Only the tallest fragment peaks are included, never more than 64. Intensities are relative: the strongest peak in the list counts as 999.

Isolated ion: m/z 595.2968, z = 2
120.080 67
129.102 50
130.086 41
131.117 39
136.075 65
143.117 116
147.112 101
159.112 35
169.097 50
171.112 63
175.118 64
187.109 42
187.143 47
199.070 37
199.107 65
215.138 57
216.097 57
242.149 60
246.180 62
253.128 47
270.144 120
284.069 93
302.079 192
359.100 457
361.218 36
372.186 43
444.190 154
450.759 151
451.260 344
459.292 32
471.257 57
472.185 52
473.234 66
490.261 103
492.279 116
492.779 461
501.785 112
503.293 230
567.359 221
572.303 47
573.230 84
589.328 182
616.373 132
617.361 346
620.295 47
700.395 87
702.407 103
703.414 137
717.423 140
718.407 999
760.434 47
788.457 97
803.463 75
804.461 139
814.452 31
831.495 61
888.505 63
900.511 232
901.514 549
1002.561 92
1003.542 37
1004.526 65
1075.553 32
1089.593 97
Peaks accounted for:
- y7, 718.407
- b4, 359.100
- y6, 617.361
- b3, 302.079
- a5, 444.190
- y1, 147.112
- b3-18, 284.069
- y7-18, 700.395
- b6, 573.230
- y9, 888.505
- y2, 246.180
- y8, 831.495
- internal AGI, 242.149
- internal SAG, 216.097
- b5, 472.185
- y1-18, 129.102
- internal GTNV, 372.186
- y1-17, 130.086
- y4, 459.292
Rank 1: C(pyrocam)SAGITGTNVVK (prob. 70%)

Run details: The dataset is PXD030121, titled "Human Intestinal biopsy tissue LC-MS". The biological source of the sample is Homo sapiens. Recorded for this sample: material: colon biopsy tissue; clinical group: severe ulcerative colitis; treatment: none (no infliximab history). Cleaved with trypsin. For these measurements the instrument was Orbitrap Exploris 480 and fragmentation was done by HCD.